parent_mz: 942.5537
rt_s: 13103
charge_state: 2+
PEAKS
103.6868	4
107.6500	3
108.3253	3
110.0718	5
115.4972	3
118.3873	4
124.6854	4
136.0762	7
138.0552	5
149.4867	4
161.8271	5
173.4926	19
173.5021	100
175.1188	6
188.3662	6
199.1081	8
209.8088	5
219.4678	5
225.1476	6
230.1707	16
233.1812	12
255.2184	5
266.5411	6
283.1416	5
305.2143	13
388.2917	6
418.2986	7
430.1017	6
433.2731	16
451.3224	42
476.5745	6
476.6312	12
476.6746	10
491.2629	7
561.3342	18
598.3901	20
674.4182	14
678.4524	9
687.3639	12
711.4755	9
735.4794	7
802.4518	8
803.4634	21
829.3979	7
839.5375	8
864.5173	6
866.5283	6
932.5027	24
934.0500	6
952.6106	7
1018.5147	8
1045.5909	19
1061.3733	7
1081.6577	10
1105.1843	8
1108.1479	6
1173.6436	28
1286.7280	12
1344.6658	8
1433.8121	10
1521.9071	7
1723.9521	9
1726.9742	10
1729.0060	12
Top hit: (+304.21)-QQLEELQLFK(+304.21)
Estimated confidence: secure, 99%
Modified residues: a TMTpro tag on the N-terminus and a TMTpro tag on K10 | Elemental formula: C74[13C]14H144N16[15N]4O24 | Calculated monoisotopic mass: 1883.1013 Da | Error: -4.5 ppm | Bonds covered: 9 of 9 | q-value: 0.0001 | Organism: Mus musculus | Residues whose order the peaks leave open: none
Annotation: 305.21 = tag ion; 433.27 = b1; 451.32 = y1; 561.33 = b2; 598.39 = y2; 674.42 = b3; 711.48 = y3; 803.46 = b4; 839.54 = y4; 932.50 = b5; 934.05 = precursor-NH3++; 952.61 = y5; 1045.59 = b6; 1081.66 = y6; 1173.64 = b7; 1286.73 = b8; 1433.81 = b9

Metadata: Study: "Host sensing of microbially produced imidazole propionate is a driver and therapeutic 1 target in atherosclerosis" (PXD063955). Sample: Mus musculus. The proteins underwent trypsin digestion. Mass spectrometer: Orbitrap Fusion. Fragmentation method: HCD.